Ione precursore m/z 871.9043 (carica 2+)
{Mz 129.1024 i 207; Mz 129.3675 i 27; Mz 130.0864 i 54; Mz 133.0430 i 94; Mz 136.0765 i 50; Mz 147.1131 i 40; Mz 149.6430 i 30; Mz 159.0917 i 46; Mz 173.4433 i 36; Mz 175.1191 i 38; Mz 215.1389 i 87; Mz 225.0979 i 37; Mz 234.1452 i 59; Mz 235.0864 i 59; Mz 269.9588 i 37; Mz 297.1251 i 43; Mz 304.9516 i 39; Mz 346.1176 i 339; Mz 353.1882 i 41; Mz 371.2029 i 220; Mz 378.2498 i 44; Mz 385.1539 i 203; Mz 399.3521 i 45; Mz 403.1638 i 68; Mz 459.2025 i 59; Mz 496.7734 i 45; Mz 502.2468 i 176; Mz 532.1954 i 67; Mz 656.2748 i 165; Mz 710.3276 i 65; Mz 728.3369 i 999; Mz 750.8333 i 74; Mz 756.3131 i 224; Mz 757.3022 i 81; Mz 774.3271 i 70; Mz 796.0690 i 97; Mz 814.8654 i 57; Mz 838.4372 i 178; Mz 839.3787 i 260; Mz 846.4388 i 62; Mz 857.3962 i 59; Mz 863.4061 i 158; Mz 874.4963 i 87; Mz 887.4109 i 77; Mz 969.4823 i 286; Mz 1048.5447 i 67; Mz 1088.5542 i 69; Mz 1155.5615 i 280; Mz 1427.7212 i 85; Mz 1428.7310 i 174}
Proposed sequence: ELC[Carbamidomethyl]GQWLQPEMHSK (99%)
Modified residues: carbamidomethylation on C3; Mass error: +1.4 ppm; Matched intensity: 71%; Bonds covered: 10 of 13; Organism: Homo sapiens
Annotated peaks: 728.34 (y_6), 346.12 (int. C[Carbamidomethyl]GQ), 969.48 (y_8), 1155.56 (y_9), 839.38 (y_7-NH3), 756.31 (b_6-H2O), 371.20 (y_3), 129.10 (y_1-H2O), 385.15 (b_3-H2O), 502.25 (y_4), 133.04 (immonium C(cam)), 215.14 (a_2), 757.30 (b_6-NH3), 887.41 (b_7), 750.83 (y_12^2+), 774.33 (b_6), 403.16 (b_3), 532.20 (int. C[Carbamidomethyl]GQW), 710.33 (y_6-H2O), 234.15 (y_2), 459.20 (int. LC[Carbamidomethyl]GQ), 130.09 (y_1-NH3), 159.09 (immonium W), 353.19 (y_3-H2O), 147.11 (y_1), 225.10 (int. HS)

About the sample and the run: The sample is from Homo sapiens. Sample details: material: peripheral blood mononuclear cell nuclear extract; treatment: none (nuclear proteome); extract: nuclear extract, FASP digest; method: label-free, SAX fractionation; fraction: SAX pH 8. Proteolysis was carried out with trypsin. Peptides were fragmented with HCD.